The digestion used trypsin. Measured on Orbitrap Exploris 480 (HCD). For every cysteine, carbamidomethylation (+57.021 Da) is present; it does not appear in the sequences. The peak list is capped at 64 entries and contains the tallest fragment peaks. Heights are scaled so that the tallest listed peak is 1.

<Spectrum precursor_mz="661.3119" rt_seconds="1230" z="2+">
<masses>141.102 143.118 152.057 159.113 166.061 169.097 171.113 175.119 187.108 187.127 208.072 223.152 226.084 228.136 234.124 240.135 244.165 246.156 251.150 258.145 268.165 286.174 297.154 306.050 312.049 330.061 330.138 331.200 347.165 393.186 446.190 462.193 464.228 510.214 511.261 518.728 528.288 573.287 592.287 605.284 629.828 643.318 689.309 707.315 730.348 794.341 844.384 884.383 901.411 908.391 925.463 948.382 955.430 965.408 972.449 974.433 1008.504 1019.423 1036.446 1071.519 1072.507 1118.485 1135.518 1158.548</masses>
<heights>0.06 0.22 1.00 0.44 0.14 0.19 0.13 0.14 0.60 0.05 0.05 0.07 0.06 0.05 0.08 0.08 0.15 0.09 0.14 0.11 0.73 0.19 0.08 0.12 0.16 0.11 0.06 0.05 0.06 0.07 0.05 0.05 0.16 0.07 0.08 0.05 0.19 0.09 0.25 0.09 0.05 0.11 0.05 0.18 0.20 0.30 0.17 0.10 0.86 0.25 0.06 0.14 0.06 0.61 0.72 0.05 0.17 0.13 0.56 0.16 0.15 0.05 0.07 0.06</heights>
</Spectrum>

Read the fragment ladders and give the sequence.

The neutral mass of the precursor (m/z 661.3119, 2+) is 1320.609 Da.

y series, read from the C-terminus, starting from water plus a proton (19.018):
y1 175.119: +156.101 = R
y2 246.156: +71.037 = A
y3 393.186: +147.030 = M(+15.99)
y4 464.228: +71.042 = A
y5 592.287: +128.059 = Q
y6 707.315: +115.028 = D
y7 794.341: +87.026 = S
y8 908.391: +114.050 = N
y9 965.408: +57.017 = G
y10 1036.446: +71.038 = A
y11 1135.518: +99.072 = V
Last y ion to whole peptide (MH+): 186.10 = a gap (could be W, or S + V, in either order)

b ions read from the N-terminal end; the starting point is a proton (1.007):
b2 187.108: +186.101 = a gap (could be S + V, in either order)
b3 286.174: +99.066 = V

These singly charged ions give only part of the sequence: (186.101 Da)VAGNSDQAM[Oxidation]AR.

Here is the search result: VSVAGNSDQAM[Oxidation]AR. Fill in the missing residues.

186.101: VS, 186.100 by calculation
The whole peptide comes to 1320.609 Da, against 1320.609 measured.

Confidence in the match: 99%
Fragment assignments:
143.12  internal-VA-28
159.11  a2
169.10  b2-18
171.11  internal-VA
175.12  y1
187.11  b2
228.14  internal-VAG
240.14  internal-SVA-18
246.16  y2
258.15  internal-SVA
268.17  b3-18
286.17  b3
330.14  internal-AGNS
393.19  y3
446.19  y8-17^2+
464.23  y4
510.21  y10-17^2+
518.73  y10^2+
528.29  y5-64
592.29  y5
643.32  y6-64
689.31  y6-18
707.32  y6
730.35  y7-64
794.34  y7
901.41  y9-64
908.39  y8
948.38  y9-17
965.41  y9
972.45  y10-64
1019.42  y10-17
1036.45  y10
1071.52  y11-64
1118.49  y11-17
1135.52  y11
1158.55  y12-64